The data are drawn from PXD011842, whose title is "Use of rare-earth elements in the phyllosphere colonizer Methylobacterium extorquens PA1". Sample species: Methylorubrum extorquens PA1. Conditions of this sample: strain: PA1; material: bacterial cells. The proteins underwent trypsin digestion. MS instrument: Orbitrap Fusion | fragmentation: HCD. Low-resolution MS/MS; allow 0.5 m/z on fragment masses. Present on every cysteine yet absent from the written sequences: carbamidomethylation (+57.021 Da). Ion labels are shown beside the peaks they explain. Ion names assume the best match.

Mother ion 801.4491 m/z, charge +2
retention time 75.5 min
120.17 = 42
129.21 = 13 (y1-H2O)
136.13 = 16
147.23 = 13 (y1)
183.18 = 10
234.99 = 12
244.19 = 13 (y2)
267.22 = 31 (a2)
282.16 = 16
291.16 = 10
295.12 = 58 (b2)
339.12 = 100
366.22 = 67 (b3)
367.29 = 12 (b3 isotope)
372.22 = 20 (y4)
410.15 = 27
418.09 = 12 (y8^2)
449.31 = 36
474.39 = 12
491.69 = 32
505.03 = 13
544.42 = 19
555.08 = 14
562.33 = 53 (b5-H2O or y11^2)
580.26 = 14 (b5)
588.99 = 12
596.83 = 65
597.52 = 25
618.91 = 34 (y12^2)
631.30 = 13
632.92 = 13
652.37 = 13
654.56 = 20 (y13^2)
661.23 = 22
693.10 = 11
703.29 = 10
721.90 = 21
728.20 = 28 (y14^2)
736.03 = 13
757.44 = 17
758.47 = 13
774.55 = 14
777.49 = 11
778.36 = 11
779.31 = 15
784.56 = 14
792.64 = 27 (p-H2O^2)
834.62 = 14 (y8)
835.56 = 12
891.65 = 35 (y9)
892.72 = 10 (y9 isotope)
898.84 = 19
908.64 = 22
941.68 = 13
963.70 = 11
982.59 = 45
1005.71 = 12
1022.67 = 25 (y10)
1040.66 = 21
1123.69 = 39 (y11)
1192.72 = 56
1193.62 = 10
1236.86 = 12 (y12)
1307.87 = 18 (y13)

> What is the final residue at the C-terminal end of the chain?
K = lysine.

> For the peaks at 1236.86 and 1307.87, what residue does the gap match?
The separation is 71.01, consistent with alanine (A) at residue mass 71.04.

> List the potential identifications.
FFALTMGHVLIAGPK
Confidence: near certain, 99%

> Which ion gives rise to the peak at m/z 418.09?
The signal at m/z 418.09 corresponds to y8^2, namely the last 8 residues (HVLIAGPK), charge 2+.

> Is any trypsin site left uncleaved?
No site was missed.